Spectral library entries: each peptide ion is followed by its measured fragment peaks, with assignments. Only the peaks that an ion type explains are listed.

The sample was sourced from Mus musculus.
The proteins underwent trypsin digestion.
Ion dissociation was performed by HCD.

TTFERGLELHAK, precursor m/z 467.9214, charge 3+
	102.055: I = 4 "E immonium"
	110.072: I = 100 "H immonium"
	120.081: I = 23 "F immonium"
	129.102: I = 30 "y1-H2O+"
	130.086: I = 75 "y1-NH3+"
	147.113: I = 19 "y1+"
	175.108: I = 37 "a2+"
	181.109: I = 3 "internal HA-CO"
	185.092: I = 6 "b2-H2O+"
	200.139: I = 6 "y2-H2O+"
	201.123: I = 4 "y2-NH3+"
	203.103: I = 15 "b2+"
	209.103: I = 12 "internal HA"
	218.150: I = 30 "y2+"
	221.129: I = 7 "internal TF-CO"
	223.156: I = 2 "internal LH-CO"
	231.113: I = 2 "internal TF-H2O"
	249.123: I = 4 "internal TF"
	251.150: I = 7 "internal LH"
	322.187: I = 2 "internal LHA"
	337.198: I = 2 "y3-H2O+"
	355.209: I = 10 "y3+"
	362.181: I = 2 "internal ELH-H2O"
	380.193: I = 2 "internal ELH"
	433.221: I = 3 "internal FER"
	456.256: I = 2 "internal ERGL"
	462.274: I = 3 "y8++"
	526.796: I = 9 "y9++"
	591.326: I = 2 "y10-H2O++"
	591.826: I = 2 "y10-H2O++ isotope"
	597.336: I = 3 "y5+"
	600.330: I = 26 "y10++"
	650.854: I = 10 "y11++"
	767.443: I = 3 "y7+"
	934.458: I = 3 "b8+"
Estimated confidence: 0.99

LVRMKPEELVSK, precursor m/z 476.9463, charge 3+
	101.108: I = 4 "K immonium"
	102.055: I = 8 "E immonium"
	112.087: I = 4 "R-NH3 immonium"
	129.102: I = 100 "y1-H2O+"
	130.086: I = 51 "y1-NH3+"
	147.113: I = 43 "y1+"
	185.165: I = 30 "a2+"
	187.107: I = 4 "internal VS"
	199.108: I = 21 "internal PE-CO"
	213.159: I = 8 "b2+"
	215.139: I = 8 "y4-NH3++"
	216.134: I = 21 "y2-H2O+"
	217.119: I = 4 "y2-NH3+"
	227.102: I = 23 "internal PE"
	234.145: I = 42 "y2+"
	241.082: I = 3 "internal EE-H2O"
	243.136: I = 5 "internal EL"
	259.092: I = 3 "internal EE"
	333.213: I = 10 "y3+"
	352.234: I = 8 "b3-NH3+"
	354.165: I = 3 "internal EEL-H2O"
	356.145: I = 20 "internal PEE"
	363.227: I = 6 "b6++"
	369.260: I = 18 "b3+"
	372.175: I = 4 "internal EEL"
	401.220: I = 11 "y7++"
	416.243: I = 13 "internal RMK"
	418.743: I = 3 "b7-H2O++"
	427.750: I = 4 "b7++"
	446.296: I = 6 "y4+"
	469.229: I = 14 "internal PEEL"
	472.306: I = 5 "a4+"
	492.270: I = 16 "b8++"
	500.301: I = 9 "b4+"
	515.312: I = 19 "internal VRMK"
	539.807: I = 4 "b9-H2O++"
	540.303: I = 5 "b9-NH3++"
	548.812: I = 15 "b9++"
	557.328: I = 3 "y5-H2O+"
	575.340: I = 11 "y5+"
	628.396: I = 38 "b5+"
	704.382: I = 8 "y6+"
	801.434: I = 11 "y7+"
	854.491: I = 6 "b7+"
	983.533: I = 12 "b8+"
Estimated confidence: 0.99

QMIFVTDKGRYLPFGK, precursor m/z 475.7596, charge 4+
	101.071: I = 7 "a1+"
	104.053: I = 5 "M immonium"
	120.081: I = 100 "F immonium"
	129.103: I = 49 "y1-H2O+"
	130.087: I = 20 "y1-NH3+"
	136.076: I = 6 "Y immonium"
	147.113: I = 23 "y1+"
	173.129: I = 5 "internal VT-CO"
	183.113: I = 2 "internal VT-H2O"
	186.124: I = 11 "y2-H2O+"
	187.108: I = 5 "y2-NH3+"
	189.087: I = 3 "internal TD-CO"
	201.124: I = 4 "internal VT"
	204.135: I = 36 "y2+"
	217.082: I = 3 "internal TD"
	217.135: I = 13 "internal PF-CO"
	219.149: I = 32 "internal FV-CO"
	232.112: I = 3 "a2+"
	233.165: I = 16 "internal IF-CO"
	242.096: I = 31 "b2-H2O+"
	243.080: I = 4 "b2-NH3+"
	244.130: I = 3 "internal DK"
	245.129: I = 5 "internal PF"
	247.145: I = 9 "internal FV"
	260.106: I = 3 "b2+"
	261.160: I = 9 "internal IF"
	302.150: I = 5 "internal PFG"
	342.225: I = 1 "internal KGR"
	351.204: I = 9 "y3+"
	355.180: I = 24 "b3-H2O+"
	356.164: I = 4 "b3-NH3+"
	373.190: I = 2 "b3+"
	430.245: I = 4 "y4-H2O+"
	448.256: I = 28 "y4+"
	457.251: I = 1 "internal DKGR"
	469.266: I = 4 "y8++"
	490.278: I = 1 "internal GRYL"
	502.248: I = 16 "b4-H2O+"
	524.803: I = 1 "y9-NH3++"
	525.302: I = 1 "y9-NH3++ isotope"
	533.315: I = 16 "y9++"
	590.827: I = 8 "y10++"
	601.313: I = 1 "b5-H2O+"
	632.345: I = 3 "y11-H2O++"
	641.351: I = 21 "y11++"
	690.886: I = 8 "y12++"
	764.420: I = 4 "y13++"
	937.527: I = 9 "y8+"
	1065.617: I = 3 "y9+"
Estimated confidence: 0.99

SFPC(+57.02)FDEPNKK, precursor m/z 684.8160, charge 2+
	102.055: I = 2 "E immonium"
	120.081: I = 41 "F immonium"
	129.102: I = 41 "y1-H2O+"
	130.086: I = 15 "y1-NH3+"
	133.043: I = 6 "C(cam) immonium"
	147.113: I = 20 "y1+"
	207.113: I = 100 "a2+"
	209.092: I = 2 "internal EP-H2O"
	212.103: I = 14 "internal PN"
	227.103: I = 3 "internal EP"
	230.096: I = 32 "internal PC(+57.02)-CO"
	235.108: I = 7 "b2+"
	243.145: I = 8 "internal NK"
	257.198: I = 2 "y2-H2O+"
	258.091: I = 40 "internal PC(+57.02)"
	275.208: I = 10 "y2+"
	280.111: I = 5 "internal C(+57.02)F-CO"
	308.106: I = 4 "internal C(+57.02)F"
	314.150: I = 5 "b3-H2O+"
	340.198: I = 23 "internal PNK"
	342.130: I = 2 "internal DEP"
	389.250: I = 2 "y3+"
	392.145: I = 2 "internal FDE"
	405.159: I = 6 "internal FPC(+57.02)"
	423.132: I = 8 "internal C(+57.02)FD"
	468.294: I = 2 "y4-H2O+"
	469.244: I = 2 "internal EPNK"
	469.277: I = 6 "y4-NH3+"
	486.303: I = 38 "y4+"
	510.236: I = 1 "y8-H2O++"
	510.726: I = 2 "y8-NH3++"
	519.239: I = 5 "y8++"
	520.187: I = 14 "internal PC(+57.02)FD"
	552.176: I = 2 "internal C(+57.02)FDE"
	558.758: I = 1 "y9-H2O++"
	559.255: I = 2 "y9-NH3++"
	567.766: I = 27 "y9++"
	597.335: I = 16 "y5-H2O+"
	615.346: I = 11 "y5+"
	649.228: I = 14 "internal PC(+57.02)FDE"
	730.372: I = 10 "y6+"
	859.425: I = 2 "y7-H2O+"
	860.409: I = 1 "y7-NH3+"
	877.442: I = 28 "y7+"
	1020.445: I = 4 "y8-NH3+"
	1037.472: I = 23 "y8+"
	1134.526: I = 15 "y9+"
Estimated confidence: 0.99

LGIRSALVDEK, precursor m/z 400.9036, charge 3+
	101.108: I = 4 "K immonium"
	102.055: I = 18 "E immonium"
	112.087: I = 3 "R-NH3 immonium"
	129.102: I = 95 "y1-H2O+"
	130.087: I = 57 "y1-NH3+"
	143.118: I = 29 "a2+"
	147.113: I = 68 "y1+"
	171.113: I = 11 "b2+"
	185.165: I = 6 "internal LV-CO"
	187.108: I = 3 "internal VD-CO"
	213.160: I = 3 "internal LV"
	215.103: I = 9 "internal VD"
	217.082: I = 6 "internal DE-CO"
	245.077: I = 6 "internal DE"
	258.145: I = 100 "y2-H2O+"
	259.130: I = 3 "y2-NH3+"
	272.160: I = 2 "internal SAL"
	276.156: I = 56 "y2+"
	327.215: I = 9 "internal GIR"
	328.187: I = 2 "internal LVD"
	373.172: I = 4 "y3-H2O+"
	374.157: I = 2 "y3-NH3+"
	391.183: I = 23 "y3+"
	414.246: I = 5 "internal GIRS"
	428.262: I = 2 "internal IRSA"
	440.298: I = 5 "b4+"
	490.251: I = 10 "y4+"
	499.336: I = 3 "a5+"
	515.798: I = 5 "y9++"
	527.330: I = 4 "b5+"
	535.302: I = 3 "y10-H2O++"
	544.310: I = 28 "y10++"
	570.373: I = 31 "a6+"
	581.343: I = 2 "b6-NH3+"
	598.368: I = 54 "b6+"
	603.336: I = 4 "y5+"
	683.457: I = 13 "a7+"
	711.452: I = 15 "b7+"
	761.402: I = 2 "y7+"
	900.479: I = 2 "y8-NH3+"
Estimated confidence: 0.99